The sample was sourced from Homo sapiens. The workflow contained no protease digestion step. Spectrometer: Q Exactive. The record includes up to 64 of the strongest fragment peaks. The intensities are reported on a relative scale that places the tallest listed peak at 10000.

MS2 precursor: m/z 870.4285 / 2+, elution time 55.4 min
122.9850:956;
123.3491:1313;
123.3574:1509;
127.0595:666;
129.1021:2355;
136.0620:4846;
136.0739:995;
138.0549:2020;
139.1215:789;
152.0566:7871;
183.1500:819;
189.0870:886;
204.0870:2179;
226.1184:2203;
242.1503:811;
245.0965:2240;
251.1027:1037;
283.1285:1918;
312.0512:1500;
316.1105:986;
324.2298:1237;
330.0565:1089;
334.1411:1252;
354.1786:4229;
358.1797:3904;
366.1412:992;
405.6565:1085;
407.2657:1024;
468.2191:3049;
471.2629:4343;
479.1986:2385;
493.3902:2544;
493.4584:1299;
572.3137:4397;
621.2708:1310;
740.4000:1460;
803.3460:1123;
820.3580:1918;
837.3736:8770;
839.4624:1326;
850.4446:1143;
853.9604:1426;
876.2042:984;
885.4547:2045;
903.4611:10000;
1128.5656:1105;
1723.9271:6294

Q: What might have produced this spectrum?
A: {"M[+15.9949]PIITPAYPQQNSTY": 0.99}

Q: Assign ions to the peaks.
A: 136.0739 [imm(Y)]; 245.0965 [b2+]; 283.1285 [y2+]; 324.2298 [internal PII]; 354.1786 [internal PQQ]; 358.1797 [b3+]; 407.2657 [b4-CH4SO+]; 468.2191 [internal PQQN]; 471.2629 [b4+]; 572.3137 [b5+]; 740.4000 [b7+]; 837.3736 [y7+]; 839.4624 [b8-CH4SO+]; 885.4547 [b8-H2O+]; 903.4611 [b8+]; 1128.5656 [b10+]

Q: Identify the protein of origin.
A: Poly(A) polymerase alpha (PAPOLA, P51003), residues 313 to 327 (other genes whose proteins hold it: 2).

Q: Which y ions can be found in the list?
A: y2 and y7.